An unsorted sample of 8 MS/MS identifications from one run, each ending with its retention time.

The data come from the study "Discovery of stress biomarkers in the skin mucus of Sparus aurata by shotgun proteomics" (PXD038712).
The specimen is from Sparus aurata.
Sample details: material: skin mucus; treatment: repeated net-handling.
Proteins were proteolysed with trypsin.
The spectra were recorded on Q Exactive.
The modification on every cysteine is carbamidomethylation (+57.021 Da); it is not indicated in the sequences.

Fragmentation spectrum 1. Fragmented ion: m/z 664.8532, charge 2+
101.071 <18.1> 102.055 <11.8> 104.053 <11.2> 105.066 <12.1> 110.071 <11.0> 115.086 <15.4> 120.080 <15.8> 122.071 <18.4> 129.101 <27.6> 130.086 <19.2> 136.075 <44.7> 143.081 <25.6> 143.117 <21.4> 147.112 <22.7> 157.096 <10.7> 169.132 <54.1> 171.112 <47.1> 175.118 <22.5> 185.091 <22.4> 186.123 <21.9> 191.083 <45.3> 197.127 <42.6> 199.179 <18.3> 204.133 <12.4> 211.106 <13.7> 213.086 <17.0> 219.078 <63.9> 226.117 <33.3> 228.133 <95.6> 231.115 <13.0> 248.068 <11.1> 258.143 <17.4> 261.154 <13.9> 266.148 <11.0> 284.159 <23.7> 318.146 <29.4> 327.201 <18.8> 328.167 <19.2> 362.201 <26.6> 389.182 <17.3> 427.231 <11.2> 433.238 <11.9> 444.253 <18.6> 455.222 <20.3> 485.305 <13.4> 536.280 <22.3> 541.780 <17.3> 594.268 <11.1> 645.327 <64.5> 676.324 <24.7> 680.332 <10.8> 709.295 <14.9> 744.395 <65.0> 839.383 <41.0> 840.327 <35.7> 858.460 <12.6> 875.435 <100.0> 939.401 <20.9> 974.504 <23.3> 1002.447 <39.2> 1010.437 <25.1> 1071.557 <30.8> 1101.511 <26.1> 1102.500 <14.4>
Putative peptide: VASPVMVSNPATR
Match probability: 99%
Lower-ranked matches: none in contention
Explained peaks: 175.12 [y1] | 444.25 [y4] | 645.33 [y6] | 744.40 [y7] | 875.44 [y8] | 974.50 [y9] | 1071.56 [y10] | 536.28 [y10^2] | 171.11 [b2] | 258.14 [b3] | 427.23 [y4-17] | 143.12 [a2] | 266.15 [int SPV-18] | 284.16 [int SPV] | 328.17 [int PVM] | 104.05 [M immonium]
Probable co-eluting peptide: SMVAVMDSDSTGK [z=2] - 147.11 [y1] | 204.13 [y2] | 219.08 [b2] | 318.15 [b3] | 389.18 [b4] | 594.27 [y6] | 709.30 [y7] | 939.40 [y9] | 1010.44 [y10]
RT: 50.9 min

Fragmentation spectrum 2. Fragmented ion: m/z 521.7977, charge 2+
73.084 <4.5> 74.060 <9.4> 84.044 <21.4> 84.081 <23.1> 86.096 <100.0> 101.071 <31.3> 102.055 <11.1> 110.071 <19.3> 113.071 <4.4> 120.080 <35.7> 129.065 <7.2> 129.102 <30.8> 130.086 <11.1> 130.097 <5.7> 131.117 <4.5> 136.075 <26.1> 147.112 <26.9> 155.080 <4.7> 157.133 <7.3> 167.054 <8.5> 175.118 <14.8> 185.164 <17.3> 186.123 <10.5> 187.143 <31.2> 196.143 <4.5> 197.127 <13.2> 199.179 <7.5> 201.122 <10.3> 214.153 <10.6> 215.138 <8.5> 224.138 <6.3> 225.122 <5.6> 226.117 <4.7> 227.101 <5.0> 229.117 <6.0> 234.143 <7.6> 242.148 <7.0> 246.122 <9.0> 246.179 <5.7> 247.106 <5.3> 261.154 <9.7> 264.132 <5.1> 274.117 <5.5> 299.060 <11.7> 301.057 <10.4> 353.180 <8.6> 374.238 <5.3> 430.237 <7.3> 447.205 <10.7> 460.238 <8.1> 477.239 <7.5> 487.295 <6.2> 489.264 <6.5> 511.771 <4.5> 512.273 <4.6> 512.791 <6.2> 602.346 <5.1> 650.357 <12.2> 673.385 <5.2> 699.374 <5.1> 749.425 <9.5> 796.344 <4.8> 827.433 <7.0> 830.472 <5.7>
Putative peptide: QLQAIDLNK
Match probability: 99%
Lower-ranked matches: none in contention
Explained peaks: 147.11 [y1] | 261.15 [y2] | 374.24 [y3] | 489.26 [y4] | 602.35 [y5] | 673.39 [y6] | 242.15 [b2] | 129.10 [y1-18] | 130.09 [y1-17] | 224.14 [b2-18] | 225.12 [b2-17] | 353.18 [b3-17] | 101.07 [a1] | 214.15 [a2] | 512.79 [precursor-18^2] | 84.04 [Q-17 immonium] | 84.08 [K-17 immonium] | 86.10 [L/I immonium]
RT: 50.0 min

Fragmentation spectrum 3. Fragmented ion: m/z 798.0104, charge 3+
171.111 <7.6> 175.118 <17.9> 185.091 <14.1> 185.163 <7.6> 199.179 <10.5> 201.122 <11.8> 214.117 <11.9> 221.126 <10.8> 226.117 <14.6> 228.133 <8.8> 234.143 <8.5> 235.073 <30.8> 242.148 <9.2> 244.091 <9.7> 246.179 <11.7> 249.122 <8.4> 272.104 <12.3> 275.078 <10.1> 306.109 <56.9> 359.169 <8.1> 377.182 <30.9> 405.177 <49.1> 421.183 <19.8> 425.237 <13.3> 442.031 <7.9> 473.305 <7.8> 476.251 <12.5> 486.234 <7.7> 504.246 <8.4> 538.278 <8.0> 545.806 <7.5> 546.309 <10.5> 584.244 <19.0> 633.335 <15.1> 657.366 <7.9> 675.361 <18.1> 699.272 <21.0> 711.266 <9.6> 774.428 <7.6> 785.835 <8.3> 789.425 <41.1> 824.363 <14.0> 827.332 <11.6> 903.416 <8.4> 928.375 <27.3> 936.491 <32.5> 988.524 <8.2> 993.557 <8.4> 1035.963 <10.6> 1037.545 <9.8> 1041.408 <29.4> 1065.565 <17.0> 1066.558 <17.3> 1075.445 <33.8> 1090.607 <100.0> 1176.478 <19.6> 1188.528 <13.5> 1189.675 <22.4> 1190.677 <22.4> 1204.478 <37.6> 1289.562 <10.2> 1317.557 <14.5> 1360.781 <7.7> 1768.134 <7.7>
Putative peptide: RFSFNGDCGYIFTQDYCGGK
Match probability: 99%
Lower-ranked matches: none in contention
Explained peaks: 421.18 [y4] | 584.24 [y5] | 699.27 [y6] | 827.33 [y7] | 928.38 [y8] | 1075.45 [y9] | 1188.53 [y10] | 538.28 [b4] | 824.36 [b7] | 1041.41 [b9] | 1204.48 [b10] | 1317.56 [b11] | 1176.48 [a10] | 1289.56 [a11] | 275.08 [int CGG] | 359.17 [int FTQ-18] | 377.18 [int FTQ]
Probable co-eluting peptide: SM(ox)AVVPPISLSTTFK [z=2] - 235.07 [b2] | 306.11 [b3] | 405.18 [b4] | 504.25 [b5] | 993.56 [y9] | 1090.61 [y10] | 1189.68 [y11]
RT: 119.5 min

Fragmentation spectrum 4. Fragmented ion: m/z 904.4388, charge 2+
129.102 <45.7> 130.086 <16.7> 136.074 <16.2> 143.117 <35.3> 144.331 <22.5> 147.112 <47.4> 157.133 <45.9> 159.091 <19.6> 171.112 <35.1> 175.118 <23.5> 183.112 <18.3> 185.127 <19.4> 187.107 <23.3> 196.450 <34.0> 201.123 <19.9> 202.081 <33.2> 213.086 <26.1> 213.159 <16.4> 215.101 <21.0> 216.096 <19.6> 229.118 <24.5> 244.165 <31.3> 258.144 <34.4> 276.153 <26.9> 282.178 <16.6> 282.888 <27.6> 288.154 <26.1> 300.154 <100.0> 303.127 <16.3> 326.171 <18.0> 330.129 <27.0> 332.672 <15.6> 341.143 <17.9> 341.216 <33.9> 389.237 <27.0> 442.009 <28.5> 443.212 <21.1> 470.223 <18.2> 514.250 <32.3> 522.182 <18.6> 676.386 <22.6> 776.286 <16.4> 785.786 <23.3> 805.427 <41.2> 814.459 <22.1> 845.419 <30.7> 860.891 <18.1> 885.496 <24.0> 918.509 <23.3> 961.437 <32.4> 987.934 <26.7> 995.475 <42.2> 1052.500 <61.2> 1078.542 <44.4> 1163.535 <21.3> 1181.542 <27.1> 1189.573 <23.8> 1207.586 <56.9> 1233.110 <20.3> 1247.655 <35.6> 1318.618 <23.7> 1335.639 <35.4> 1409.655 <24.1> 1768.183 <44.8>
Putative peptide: GLSNTQECLESSLIEK
Match probability: 99%
Lower-ranked matches: none in contention
Explained peaks: 147.11 [y1] | 276.15 [y2] | 389.24 [y3] | 676.39 [y6] | 805.43 [y7] | 918.51 [y8] | 1078.54 [y9] | 1207.59 [y10] | 1335.64 [y11] | 171.11 [b2] | 258.14 [b3] | 129.10 [y1-18] | 130.09 [y1-17] | 1189.57 [y10-18] | 1318.62 [y11-17] | 143.12 [a2] | 288.15 [int SSL] | 303.13 [int SNT]
RT: 89.8 min

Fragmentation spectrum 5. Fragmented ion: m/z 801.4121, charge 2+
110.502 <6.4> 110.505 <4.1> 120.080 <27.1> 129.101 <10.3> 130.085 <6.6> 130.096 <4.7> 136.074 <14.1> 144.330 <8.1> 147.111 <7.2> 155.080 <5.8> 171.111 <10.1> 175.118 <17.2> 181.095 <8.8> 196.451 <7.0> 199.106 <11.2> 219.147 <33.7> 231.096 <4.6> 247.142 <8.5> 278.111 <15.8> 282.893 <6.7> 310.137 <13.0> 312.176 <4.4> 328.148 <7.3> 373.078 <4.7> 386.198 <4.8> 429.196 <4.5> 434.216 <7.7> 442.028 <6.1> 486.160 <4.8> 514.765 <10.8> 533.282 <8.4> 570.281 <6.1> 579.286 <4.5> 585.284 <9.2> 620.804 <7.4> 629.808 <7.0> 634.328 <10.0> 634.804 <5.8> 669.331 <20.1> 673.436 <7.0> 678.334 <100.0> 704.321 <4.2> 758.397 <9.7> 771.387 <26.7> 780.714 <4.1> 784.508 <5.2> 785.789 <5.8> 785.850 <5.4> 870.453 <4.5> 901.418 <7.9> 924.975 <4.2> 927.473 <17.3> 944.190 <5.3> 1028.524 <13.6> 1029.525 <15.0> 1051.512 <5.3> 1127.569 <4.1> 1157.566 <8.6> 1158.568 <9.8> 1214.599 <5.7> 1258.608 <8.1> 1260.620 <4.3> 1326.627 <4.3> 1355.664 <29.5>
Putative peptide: FVPTETGVHTVCVR
Match probability: 99%
Lower-ranked matches: none in contention
Explained peaks: 175.12 [y1] | 434.22 [y3] | 533.28 [y4] | 634.33 [y5] | 771.39 [y6] | 870.45 [y7] | 927.47 [y8] | 1028.52 [y9] | 514.77 [y9^2] | 1157.57 [y10] | 579.29 [y10^2] | 1258.61 [y11] | 629.81 [y11^2] | 1355.66 [y12] | 678.33 [y12^2] | 247.14 [b2] | 570.28 [y10-18^2] | 620.80 [y11-18^2] | 669.33 [y12-18^2] | 1051.51 [b10-18] | 219.15 [a2] | 171.11 [int PT-28] | 181.10 [int PT-18] | 199.11 [int PT] | 231.10 [int TE] | 310.14 [int PTE-18] | 328.15 [int PTE] | 429.20 [int PTET] | 585.28 [int PTETGV] | 120.08 [F immonium] | 1029.53 [y9+i] | 1158.57 [y10+i]
RT: 55.7 min

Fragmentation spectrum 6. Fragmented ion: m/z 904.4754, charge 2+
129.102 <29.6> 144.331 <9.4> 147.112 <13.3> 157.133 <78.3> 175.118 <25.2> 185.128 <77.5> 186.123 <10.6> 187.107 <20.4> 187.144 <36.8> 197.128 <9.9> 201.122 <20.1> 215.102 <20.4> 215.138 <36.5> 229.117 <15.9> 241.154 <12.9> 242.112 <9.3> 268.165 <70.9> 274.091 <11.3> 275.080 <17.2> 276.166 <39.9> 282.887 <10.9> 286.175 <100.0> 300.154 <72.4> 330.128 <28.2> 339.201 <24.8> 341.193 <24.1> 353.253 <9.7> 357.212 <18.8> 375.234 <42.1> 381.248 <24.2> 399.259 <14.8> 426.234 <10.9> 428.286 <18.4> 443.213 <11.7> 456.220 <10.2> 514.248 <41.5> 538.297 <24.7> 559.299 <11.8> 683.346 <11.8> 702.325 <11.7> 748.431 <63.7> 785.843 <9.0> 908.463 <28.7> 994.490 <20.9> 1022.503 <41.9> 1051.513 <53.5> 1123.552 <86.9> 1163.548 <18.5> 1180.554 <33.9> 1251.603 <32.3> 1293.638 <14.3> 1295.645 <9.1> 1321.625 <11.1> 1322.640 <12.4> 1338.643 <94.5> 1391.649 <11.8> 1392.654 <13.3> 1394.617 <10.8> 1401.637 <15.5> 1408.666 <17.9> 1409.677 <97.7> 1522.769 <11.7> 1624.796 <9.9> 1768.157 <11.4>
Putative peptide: AITIASQTNCPLYVTR
Match probability: 99%
Lower-ranked matches: none in contention
Explained peaks: 175.12 [y1] | 276.17 [y2] | 375.23 [y3] | 538.30 [y4] | 748.43 [y6] | 908.46 [y7] | 1022.50 [y8] | 1123.55 [y9] | 1251.60 [y10] | 1338.64 [y11] | 1409.68 [y12] | 1522.77 [y13] | 185.13 [b2] | 286.18 [b3] | 399.26 [b4] | 1321.63 [y11-17] | 1392.65 [y12-17] | 268.17 [b3-18] | 381.25 [b4-18] | 157.13 [a2] | 187.14 [int IT-28] | 197.13 [int IT-18] | 201.12 [int VT] | 215.14 [int IT] | 275.08 [int NC] | 1322.64 [y11-17+i]
Probable co-eluting peptide: AIDVDIEGPDVNIDGHK [z=2] - 147.11 [y1] | 300.15 [b3] | 341.19 [y3] | 456.22 [y4] | 514.25 [b5] | 683.35 [y6] | 994.49 [y9] | 1051.51 [y10] | 1180.55 [y11] | 1293.64 [y12] | 1408.67 [y13]
RT: 87.0 min

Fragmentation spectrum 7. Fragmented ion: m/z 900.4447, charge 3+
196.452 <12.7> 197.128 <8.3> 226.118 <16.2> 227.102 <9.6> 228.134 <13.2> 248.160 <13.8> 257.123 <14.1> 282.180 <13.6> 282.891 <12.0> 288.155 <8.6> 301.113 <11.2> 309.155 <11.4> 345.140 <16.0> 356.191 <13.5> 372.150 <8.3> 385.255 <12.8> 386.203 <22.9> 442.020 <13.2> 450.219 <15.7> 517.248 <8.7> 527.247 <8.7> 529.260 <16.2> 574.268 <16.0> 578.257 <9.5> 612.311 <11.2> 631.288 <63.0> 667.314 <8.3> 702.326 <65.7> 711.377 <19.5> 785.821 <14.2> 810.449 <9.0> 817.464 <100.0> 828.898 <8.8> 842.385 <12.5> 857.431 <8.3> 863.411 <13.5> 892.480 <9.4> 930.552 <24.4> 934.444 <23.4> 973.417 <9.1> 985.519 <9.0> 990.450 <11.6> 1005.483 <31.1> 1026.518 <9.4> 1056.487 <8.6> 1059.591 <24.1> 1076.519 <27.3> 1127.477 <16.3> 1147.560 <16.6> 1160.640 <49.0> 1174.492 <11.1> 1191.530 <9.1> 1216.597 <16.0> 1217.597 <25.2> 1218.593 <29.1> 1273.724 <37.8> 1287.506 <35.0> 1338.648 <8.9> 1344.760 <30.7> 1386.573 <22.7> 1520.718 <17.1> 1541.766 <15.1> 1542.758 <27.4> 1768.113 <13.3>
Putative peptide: VQQQQVVSEPQTEAAAAADNAISDTK
Match probability: 99%
Lower-ranked matches: none in contention
Explained peaks: 248.16 [y2] | 450.22 [y4] | 863.41 [y8] | 934.44 [y9] | 1005.48 [y10] | 1076.52 [y11] | 1147.56 [y12] | 1218.59 [y13] | 228.13 [b2] | 356.19 [b3] | 612.31 [b5] | 711.38 [b6] | 810.45 [b7] | 1026.52 [b9] | 301.11 [int ADN] | 372.15 [int AADN] | 386.20 [int NAIS] | 527.25 [int PQTEA]
RT: 88.7 min

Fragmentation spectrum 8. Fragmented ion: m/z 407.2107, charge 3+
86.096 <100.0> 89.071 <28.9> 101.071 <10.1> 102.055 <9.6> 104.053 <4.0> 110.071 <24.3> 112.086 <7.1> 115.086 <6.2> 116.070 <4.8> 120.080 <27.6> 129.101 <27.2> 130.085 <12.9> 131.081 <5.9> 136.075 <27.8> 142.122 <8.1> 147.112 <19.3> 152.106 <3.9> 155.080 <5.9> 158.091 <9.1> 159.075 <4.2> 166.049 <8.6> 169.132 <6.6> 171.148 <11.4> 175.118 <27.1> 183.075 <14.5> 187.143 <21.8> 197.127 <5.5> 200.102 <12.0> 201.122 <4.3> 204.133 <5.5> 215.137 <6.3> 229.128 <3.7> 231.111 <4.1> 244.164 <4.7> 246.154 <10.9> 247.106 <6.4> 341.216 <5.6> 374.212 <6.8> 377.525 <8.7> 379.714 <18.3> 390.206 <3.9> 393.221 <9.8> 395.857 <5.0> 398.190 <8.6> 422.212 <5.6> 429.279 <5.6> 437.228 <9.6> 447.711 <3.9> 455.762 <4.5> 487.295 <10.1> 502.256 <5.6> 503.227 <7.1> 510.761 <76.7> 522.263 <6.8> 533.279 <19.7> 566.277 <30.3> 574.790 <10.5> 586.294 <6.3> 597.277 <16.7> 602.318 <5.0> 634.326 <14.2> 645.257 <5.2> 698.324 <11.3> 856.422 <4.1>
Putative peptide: AQFDRDLQAR
Match probability: 99%
Lower-ranked matches: none in contention
Explained peaks: 175.12 [y1] | 246.15 [y2] | 374.21 [y3] | 487.30 [y4] | 602.32 [y5] | 379.71 [y6^2] | 437.23 [y7^2] | 510.76 [y8^2] | 574.79 [y9^2] | 200.10 [b2] | 158.09 [y1-17] | 229.13 [y2-17] | 856.42 [y7-17] | 566.28 [y9-17^2] | 183.08 [b2-17] | 86.10 [L/I immonium] | 101.07 [Q immonium] | 112.09 [R-17 immonium] | 120.08 [F immonium]
RT: 32.8 min